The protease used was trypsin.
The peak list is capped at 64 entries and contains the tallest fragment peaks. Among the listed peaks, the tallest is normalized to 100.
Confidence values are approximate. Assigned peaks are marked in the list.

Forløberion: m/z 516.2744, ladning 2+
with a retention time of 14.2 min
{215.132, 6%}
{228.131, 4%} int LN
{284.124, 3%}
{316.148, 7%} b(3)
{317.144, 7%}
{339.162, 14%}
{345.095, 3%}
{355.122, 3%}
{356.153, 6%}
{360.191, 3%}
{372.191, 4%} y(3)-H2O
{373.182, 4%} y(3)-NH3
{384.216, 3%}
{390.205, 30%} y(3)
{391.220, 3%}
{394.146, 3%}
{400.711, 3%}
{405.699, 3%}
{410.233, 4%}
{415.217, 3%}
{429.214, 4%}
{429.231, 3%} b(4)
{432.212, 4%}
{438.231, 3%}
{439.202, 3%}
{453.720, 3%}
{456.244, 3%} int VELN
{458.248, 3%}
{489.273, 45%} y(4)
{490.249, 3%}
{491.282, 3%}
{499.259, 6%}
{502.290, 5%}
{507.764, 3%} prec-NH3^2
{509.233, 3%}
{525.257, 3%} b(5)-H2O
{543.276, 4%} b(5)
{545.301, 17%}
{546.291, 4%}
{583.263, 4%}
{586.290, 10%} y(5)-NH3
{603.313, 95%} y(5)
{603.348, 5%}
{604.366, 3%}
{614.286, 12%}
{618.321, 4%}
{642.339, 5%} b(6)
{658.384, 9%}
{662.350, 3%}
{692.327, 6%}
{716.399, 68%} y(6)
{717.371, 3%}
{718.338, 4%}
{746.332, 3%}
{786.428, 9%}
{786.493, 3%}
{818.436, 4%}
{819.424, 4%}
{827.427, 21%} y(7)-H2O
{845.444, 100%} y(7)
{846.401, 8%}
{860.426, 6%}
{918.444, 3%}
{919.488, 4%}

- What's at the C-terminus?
  R, that is, arginine.

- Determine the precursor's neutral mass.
  Take the m/z, subtract 1.00728, multiply what remains by 2, and you get 1030.534 Da.

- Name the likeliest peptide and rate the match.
  SVELNVSQR
Confidence: high

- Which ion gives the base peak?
  Identity of m/z 845.444: y(7) - the last 7 residues (ELNVSQR), charge 1+.